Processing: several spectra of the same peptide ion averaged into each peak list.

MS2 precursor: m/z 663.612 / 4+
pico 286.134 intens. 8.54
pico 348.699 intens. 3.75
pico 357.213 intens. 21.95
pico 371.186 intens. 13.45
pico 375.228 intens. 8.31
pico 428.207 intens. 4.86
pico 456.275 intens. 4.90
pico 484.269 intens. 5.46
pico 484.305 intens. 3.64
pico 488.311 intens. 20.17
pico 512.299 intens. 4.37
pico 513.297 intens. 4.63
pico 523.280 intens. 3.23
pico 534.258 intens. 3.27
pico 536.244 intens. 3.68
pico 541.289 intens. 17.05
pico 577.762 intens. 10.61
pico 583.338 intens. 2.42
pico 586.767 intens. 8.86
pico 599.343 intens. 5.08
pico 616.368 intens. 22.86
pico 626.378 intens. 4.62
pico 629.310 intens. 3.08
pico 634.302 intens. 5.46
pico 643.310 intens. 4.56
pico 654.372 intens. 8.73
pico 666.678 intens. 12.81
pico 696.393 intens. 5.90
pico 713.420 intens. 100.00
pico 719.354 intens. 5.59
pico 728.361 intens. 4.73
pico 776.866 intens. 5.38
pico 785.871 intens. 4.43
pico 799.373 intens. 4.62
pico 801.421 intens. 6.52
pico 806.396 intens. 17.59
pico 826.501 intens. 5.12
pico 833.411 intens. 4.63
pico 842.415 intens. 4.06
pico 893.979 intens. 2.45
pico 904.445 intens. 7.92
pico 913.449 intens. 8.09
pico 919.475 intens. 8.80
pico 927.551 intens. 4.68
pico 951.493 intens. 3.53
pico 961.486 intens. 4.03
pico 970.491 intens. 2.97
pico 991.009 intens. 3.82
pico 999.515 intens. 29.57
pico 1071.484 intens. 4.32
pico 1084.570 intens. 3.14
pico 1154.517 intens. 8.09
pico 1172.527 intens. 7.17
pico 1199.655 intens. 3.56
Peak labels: 375.23 y3+ +VTR, 488.31 y4+ +I, 616.37 y5+ +Q, 713.42 y6+ +P, 357.21 y6++, 826.50 y7+ +I, 927.55 y8+ +T, 1199.66 y12+, 801.42 y15++ +HQH, 999.52 y19++, 666.68 y19+++, 1084.57 y21++ +GI, 371.19 b4+, 484.27 b5+ +L, 541.29 b6+ +G, 654.37 b7+ +I, 913.45 b19++, 599.34 y5-NH3+, 696.39 y6-NH3+, 348.70 y6-NH3++, 991.01 y19-NH3++, 523.28 b6-H2O+, 919.48 b10-H2O+, 904.45 b19-H2O++, 456.28 a5+, 513.30 a6+, 626.38 a7+, 286.13 DLG internal, 534.26 PDAIH internal
Peptide: AALDLGIPDAIHQHGGSATIPQIVTR [0.90]
Molecular formula: C116H191N35O36
Share of listed intensity explained: 72%

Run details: The sample was obtained from Zea mays. Ions fragmented via CID.